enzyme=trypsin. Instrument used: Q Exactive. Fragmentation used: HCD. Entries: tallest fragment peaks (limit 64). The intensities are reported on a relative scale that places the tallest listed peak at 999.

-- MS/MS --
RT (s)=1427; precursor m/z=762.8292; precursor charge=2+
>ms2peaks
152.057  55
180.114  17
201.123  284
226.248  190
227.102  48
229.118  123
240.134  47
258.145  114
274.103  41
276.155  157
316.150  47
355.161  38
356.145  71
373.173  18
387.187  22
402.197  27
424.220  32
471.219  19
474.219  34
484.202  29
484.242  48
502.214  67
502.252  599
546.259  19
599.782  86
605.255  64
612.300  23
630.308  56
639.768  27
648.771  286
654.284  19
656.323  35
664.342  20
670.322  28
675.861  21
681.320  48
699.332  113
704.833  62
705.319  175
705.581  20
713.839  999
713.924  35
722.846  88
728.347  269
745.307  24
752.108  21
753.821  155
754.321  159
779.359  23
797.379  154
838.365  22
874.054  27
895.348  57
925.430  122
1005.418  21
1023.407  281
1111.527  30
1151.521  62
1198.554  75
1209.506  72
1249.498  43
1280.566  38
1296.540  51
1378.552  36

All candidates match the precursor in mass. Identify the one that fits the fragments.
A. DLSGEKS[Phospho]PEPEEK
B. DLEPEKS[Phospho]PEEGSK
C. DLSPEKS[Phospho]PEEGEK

Select A (DLSGEKS[Phospho]PEPEEK).

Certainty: 99%
Fragment assignments:
mz,ion
276.155,y2
502.252,y4
728.347,y6
895.348,y7
1209.506,y10
605.255,y10^2
1296.540,y11
648.771,y11^2
705.319,y12^2
229.118,b2
316.150,b3
373.173,b4
502.214,b5
630.308,b6
1023.407,b9
1249.498,b11
1378.552,b12
258.145,y2-H2O
387.187,y3-H2O
484.242,y4-H2O
1005.418,y8-H2O
1111.527,y10-H3PO4
1198.554,y11-H3PO4
599.782,y11-H3PO4^2
639.768,y11-H2O^2
656.323,y12-H3PO4^2
355.161,b4-H2O
484.202,b5-H2O
612.300,b6-H2O
699.332,b7-H3PO4
925.430,b9-H3PO4
1151.521,b11-H3PO4
1280.566,b12-H3PO4
201.123,a2
474.219,a5
713.839,precursor-H3PO4^2
753.821,precursor-H2O^2
754.321,precursor-NH3^2
227.102,int(PE)
274.103,int(SGE)
356.145,int(EPE)
402.197,int(SGEK)